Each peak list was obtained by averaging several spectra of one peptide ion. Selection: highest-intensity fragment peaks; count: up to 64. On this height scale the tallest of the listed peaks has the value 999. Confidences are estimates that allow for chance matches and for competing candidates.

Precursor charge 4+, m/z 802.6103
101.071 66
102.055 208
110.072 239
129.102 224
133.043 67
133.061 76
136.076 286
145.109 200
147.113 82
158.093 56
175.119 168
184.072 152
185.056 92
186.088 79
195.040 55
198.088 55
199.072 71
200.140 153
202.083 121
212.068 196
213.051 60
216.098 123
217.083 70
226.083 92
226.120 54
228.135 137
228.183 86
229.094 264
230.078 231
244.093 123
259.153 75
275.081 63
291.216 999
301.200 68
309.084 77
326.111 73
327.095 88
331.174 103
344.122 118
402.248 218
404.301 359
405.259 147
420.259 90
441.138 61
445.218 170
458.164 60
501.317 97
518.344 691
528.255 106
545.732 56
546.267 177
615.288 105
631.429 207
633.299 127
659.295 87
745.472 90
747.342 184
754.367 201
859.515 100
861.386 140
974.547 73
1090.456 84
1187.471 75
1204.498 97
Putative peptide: [+144.1021]-ADNTSNNNDNINANC[+57.0215]DNNNDNNINLK[+144.1021] [99%]
Chemical formula: C118[13C]6H199N43[15N]2O53S | Cleavages seen: 15 of 25
What each peak is: immonium C(cam) = 133.043, cleaved tag = 145.109, int NA-CO = 158.093, int SN-H2O = 184.072, int NA = 186.088, int NT-H2O = 198.088, int NI-CO = 200.140, int SN = 202.083, int NT = 216.098, int NI = 228.135, int NN = 229.094, int DN = 230.078, int NC[+57.0215] = 275.081, y1 = 291.216, b2 = 331.174, int NND = 344.122, y2 = 404.301, b3 = 445.218, int NNND = 458.164, y3-NH3 = 501.317, y3 = 518.344, b4-H2O = 528.255, b4 = 546.267, b5-H2O = 615.288, y4 = 631.429, b5 = 633.299, y5 = 745.472, b6 = 747.342, y6 = 859.515, b7 = 861.386, y7 = 974.547, b9 = 1090.456, b10-NH3 = 1187.471, b10 = 1204.498

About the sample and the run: The sample comes from Plasmodium falciparum. Fragmentation was carried out by HCD.